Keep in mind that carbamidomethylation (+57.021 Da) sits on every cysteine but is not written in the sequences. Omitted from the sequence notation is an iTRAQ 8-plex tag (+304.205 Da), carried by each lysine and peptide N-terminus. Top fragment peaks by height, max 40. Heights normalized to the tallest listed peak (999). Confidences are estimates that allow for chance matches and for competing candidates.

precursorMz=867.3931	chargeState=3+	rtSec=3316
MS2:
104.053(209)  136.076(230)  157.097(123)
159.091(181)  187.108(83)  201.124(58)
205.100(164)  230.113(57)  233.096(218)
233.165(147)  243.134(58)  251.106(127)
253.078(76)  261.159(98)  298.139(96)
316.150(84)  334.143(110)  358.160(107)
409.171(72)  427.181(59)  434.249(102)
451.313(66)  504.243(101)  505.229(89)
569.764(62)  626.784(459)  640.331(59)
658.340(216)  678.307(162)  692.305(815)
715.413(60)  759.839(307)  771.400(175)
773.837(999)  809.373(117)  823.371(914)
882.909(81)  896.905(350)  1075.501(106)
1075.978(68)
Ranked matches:
* ESHPHDMNMYVFIEDVTMT (high, 99%)
PTMs: only the fixed ones
Chemical formula: C106[13C]7H170N27[15N]O36S3
Calculated mass: 2599.1700 Da
Explained intensity: 74%
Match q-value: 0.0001
Measured neutral mass: 2599.157 Da
Marked peaks: b10++ 773.837, b11++ 823.371, b9++ 692.305, b8++ 626.784, b12++ 896.905, Y immonium 136.076, y2-H2O 233.096, b3 658.340, M immonium 104.053, int. FI-CO 233.165, y2 251.106, y3-H2O 334.143, int. IED 358.160, b1 434.249, b6++ 504.243, int. FI 261.159, int. DVT-H2O 298.139, int. FIED 505.229, int. DVT 316.150, b7++ 569.764, b3-H2O 640.331, int. VT 201.124, int. IE 243.134

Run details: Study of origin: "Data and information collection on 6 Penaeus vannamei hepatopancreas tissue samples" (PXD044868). Species: Penaeus vannamei. Recorded for this sample: material: hepatopancreas; treatment: white spot syndrome virus infection; time: 12 h post infection. The proteins had been digested by trypsin. Instrument | Q Exactive HF.